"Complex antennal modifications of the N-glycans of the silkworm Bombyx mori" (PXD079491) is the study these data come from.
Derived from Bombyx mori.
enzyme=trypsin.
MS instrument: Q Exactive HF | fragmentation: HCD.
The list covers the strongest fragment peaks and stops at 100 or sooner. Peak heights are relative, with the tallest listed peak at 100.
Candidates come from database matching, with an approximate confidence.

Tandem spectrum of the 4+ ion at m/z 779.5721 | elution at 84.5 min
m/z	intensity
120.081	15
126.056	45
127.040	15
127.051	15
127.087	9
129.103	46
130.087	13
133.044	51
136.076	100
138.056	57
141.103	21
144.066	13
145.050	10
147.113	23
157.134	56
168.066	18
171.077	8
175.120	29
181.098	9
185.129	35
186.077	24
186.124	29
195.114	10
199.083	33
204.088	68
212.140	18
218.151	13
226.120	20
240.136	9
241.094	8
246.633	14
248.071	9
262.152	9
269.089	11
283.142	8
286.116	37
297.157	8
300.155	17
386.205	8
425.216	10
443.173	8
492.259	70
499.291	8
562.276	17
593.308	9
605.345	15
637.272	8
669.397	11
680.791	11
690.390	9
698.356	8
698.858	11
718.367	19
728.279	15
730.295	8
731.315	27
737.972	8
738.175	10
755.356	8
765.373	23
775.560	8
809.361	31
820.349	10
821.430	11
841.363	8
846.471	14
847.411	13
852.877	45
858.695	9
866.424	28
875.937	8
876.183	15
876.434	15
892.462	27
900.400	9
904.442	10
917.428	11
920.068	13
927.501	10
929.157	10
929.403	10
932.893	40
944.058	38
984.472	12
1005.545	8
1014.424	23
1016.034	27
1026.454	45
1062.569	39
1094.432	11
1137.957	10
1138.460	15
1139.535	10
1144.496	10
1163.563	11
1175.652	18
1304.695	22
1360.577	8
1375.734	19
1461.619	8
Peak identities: 175.120 -> y(1)+ +R, 262.152 -> y(2)+ +S, 425.216 -> y(3)+ +Y, 562.276 -> y(4)+ +H, 718.367 -> y(6)+ +GV, 847.411 -> y(7)+ +E, 283.142 -> y(7)+++, 984.472 -> y(8)+ +H, 1144.496 -> y(9)+ +C[Carbamidomethyl], 637.272 -> y(10)++ +E, 1360.577 -> y(11)+ +S, 680.791 -> y(11)++, 1461.619 -> y(12)+ +T, 731.315 -> y(12)++, 809.361 -> y(14)++ +GV, 852.877 -> y(15)++ +S, 932.893 -> y(16)++ +C[Carbamidomethyl], 1014.424 -> y(17)++ +Y, 1094.432 -> y(18)++ +C[Carbamidomethyl], 1137.957 -> y(19)++ +S, 944.058 -> y(24)+++, 286.116 -> b(2)+ +[Carbamidomethyl]-NN, 728.279 -> b(6)+, 841.363 -> b(7)+ +L, 269.089 -> b(2)-NH3+, 443.173 -> internal PQGC[Carbamidomethyl], 133.044 -> imm. C(cam), 136.076 -> imm. Y, 1138.460 -> y(19)++ iso1
Sequence: [Carbamidomethyl]-NNPQGC[Carbamidomethyl]LSC[Carbamidomethyl]YC[Carbamidomethyl]SGVTSEC[Carbamidomethyl]HEGVHYSR - 70%
Neutral mass: 3114.259 Da